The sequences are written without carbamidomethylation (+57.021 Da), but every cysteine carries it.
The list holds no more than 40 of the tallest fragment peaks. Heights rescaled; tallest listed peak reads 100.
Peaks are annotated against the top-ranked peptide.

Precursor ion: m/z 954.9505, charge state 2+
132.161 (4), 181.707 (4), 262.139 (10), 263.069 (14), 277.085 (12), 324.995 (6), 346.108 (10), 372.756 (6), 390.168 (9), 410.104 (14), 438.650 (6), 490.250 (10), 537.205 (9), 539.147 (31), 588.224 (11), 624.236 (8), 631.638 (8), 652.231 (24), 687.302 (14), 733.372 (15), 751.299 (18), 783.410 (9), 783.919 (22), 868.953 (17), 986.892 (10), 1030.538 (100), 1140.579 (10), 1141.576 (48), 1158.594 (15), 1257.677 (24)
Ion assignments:
m/z 262.139: y2
m/z 490.250: y4
m/z 733.372: y7
m/z 1030.538: y10
m/z 1158.594: y11
m/z 1257.677: y12
m/z 263.069: b2
m/z 410.104: b3
m/z 539.147: b4
m/z 652.231: b5
m/z 751.299: b6
m/z 1140.579: y11-18
m/z 1141.576: y11-17
m/z 346.108: b3-64
m/z 687.302: b6-64
m/z 624.236: a5
m/z 277.085: internal M[Oxidation]E
m/z 390.168: internal M[Oxidation]EL
m/z 537.205: internal M[Oxidation]M[Oxidation]EL
Matches:
1) DM[Oxidation]M[Oxidation]ELVQPSISGVDLDK - 99%
PTMs: oxidation on M2 and oxidation on M3; Molecular formula: C79H133N19O31S2; Precursor error: +0.4 ppm; Intensity explained: 79%; Cleavages seen: 9 of 16; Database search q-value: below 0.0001; Source protein: Secretagogin (Scgn, Q91WD9); Protein's organism: Mus musculus; Neutral mass: 1907.886 Da

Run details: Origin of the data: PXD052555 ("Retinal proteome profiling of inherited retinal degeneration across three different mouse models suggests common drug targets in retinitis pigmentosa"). Species of origin: Mus musculus. Experimental condition: material: retina; genotype: Pde6b rd10 homozygous; health: retinitis pigmentosa model; time: postnatal day 38; setting: dark rearing to postnatal day 28, then cyclic light rearing for 9 days; sex: male. The digestion used trypsin. Instrument = Q Exactive; fragmentation = HCD.